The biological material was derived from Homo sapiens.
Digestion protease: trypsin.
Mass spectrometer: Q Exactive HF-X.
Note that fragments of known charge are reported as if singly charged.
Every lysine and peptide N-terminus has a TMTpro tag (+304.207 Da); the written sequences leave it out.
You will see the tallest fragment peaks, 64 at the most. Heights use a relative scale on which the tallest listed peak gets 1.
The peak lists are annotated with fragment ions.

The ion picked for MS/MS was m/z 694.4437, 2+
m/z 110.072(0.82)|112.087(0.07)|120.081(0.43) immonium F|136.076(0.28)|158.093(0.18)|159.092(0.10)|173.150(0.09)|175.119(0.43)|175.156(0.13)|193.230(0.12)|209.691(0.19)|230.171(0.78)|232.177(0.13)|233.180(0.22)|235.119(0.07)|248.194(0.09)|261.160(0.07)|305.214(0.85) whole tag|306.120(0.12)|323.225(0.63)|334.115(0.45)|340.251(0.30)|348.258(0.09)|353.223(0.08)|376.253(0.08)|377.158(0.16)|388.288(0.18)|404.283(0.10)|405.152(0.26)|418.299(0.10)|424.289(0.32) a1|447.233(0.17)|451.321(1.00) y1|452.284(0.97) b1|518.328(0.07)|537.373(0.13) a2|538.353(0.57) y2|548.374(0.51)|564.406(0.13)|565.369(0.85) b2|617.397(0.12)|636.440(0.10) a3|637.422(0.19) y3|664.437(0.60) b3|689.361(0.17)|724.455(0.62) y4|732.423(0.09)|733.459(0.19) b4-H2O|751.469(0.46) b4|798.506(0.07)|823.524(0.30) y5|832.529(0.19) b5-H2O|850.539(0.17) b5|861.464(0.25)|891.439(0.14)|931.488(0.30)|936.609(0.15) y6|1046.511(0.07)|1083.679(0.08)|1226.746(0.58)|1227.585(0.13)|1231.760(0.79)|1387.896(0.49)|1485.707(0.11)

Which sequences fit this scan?
FLVSVSK
Conf.: 99%
Alternatives: nothing close